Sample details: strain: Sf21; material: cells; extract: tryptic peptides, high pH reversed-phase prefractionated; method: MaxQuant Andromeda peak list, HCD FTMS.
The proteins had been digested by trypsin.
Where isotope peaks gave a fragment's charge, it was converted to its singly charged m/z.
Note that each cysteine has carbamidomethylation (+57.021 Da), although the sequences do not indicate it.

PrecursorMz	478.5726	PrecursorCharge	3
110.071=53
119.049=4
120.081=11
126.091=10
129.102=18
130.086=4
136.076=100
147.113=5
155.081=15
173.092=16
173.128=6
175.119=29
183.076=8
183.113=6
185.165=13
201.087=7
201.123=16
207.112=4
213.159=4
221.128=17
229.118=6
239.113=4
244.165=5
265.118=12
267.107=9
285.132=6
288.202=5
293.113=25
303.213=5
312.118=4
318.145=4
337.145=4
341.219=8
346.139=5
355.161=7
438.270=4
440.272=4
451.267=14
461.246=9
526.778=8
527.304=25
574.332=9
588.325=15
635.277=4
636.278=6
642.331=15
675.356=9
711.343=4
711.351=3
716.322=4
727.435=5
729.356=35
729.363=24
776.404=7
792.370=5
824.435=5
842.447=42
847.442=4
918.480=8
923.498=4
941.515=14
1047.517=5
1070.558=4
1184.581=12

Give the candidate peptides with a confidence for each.
1. EAYEVLSDSHKR, 99%

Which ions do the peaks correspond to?
175.119 is y1, 303.213 is y2, 440.272 is y3, 527.304 is y4, 642.331 is y5, 729.363 is y6, 842.447 is y7, 941.515 is y8, 1070.558 is y9, 201.087 is b2, 792.370 is b7, 711.351 is y6-H2O, 824.435 is y7-H2O, 923.498 is y8-H2O, 526.778 is y9-H2O++, 183.076 is b2-H2O, 346.139 is b3-H2O, 173.092 is a2, 173.128 is internal-LS-CO, 183.113 is internal-LS-H2O, 185.165 is internal-VL-CO, 201.123 is internal-LS, 213.159 is internal-VL, 229.118 is internal-EV, 265.118 is internal-YE-CO, 293.113 is internal-YE, 110.071 is immonium H, 136.076 is immonium Y

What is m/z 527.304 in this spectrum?
m/z 527.304 represents y4, namely the last 4 residues (SHKR), charge 1+.

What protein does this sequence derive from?
DnaJ homolog subfamily C member 11 isoform X1 (LOC118262650, A0A9R0CV05, Spodoptera frugiperda), residues 64 to 75; it is shared, with other genes numbering 3.